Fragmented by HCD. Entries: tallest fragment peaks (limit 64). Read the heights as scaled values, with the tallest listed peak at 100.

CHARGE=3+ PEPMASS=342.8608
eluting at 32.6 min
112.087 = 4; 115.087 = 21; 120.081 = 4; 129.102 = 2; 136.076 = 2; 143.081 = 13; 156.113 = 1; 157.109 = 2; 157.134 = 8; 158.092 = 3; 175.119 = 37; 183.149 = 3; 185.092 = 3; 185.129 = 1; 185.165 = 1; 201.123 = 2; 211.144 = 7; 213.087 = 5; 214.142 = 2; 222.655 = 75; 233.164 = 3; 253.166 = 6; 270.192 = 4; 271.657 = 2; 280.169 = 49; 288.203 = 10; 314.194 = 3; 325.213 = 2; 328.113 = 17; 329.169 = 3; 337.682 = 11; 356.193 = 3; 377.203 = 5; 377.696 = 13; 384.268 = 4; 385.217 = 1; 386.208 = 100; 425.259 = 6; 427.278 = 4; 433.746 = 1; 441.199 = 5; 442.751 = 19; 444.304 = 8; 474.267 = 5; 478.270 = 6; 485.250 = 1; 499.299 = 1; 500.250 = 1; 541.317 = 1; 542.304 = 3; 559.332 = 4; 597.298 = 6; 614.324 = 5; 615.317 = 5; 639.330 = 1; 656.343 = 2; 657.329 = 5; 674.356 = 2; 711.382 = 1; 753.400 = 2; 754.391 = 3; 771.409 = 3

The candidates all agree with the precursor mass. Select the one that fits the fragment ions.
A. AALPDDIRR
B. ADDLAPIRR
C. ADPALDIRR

The peptide is AALPDDIRR (A).

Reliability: 0.99
Annotated peaks:
y(1) +R: 175.119
y(3) +IR: 444.304
y(3) 2+: 222.655
y(4) +D: 559.332
y(4) 2+: 280.169
y(5) +D: 674.356
y(5) 2+: 337.682
y(6) +P: 771.409
y(6) 2+: 386.208
y(7) 2+ +L: 442.751
y(8) 2+ +A: 478.270
b(2) +AA: 143.081
y(1)-H2O: 157.109
y(1)-NH3: 158.092
y(2)-NH3: 314.194
y(3)-NH3: 427.278
y(3)-NH3 2+: 214.142
y(4)-H2O: 541.317
y(4)-NH3: 542.304
y(4)-NH3 2+: 271.657
y(5)-H2O: 656.343
y(5)-NH3: 657.329
y(5)-NH3 2+: 329.169
y(6)-H2O: 753.400
y(6)-NH3: 754.391
y(6)-H2O 2+: 377.203
y(6)-NH3 2+: 377.696
y(7)-H2O 2+: 433.746
a(2): 115.087
int AL-CO: 157.134
int LP-CO: 183.149
int PD-CO: 185.092
int AL: 185.129
int LP: 211.144
int PD: 213.087
int IR: 270.192
int PDD: 328.113
int DIR: 385.217
int LPDD: 441.199
int PDDIR: 597.298
imm(R-NH3): 112.087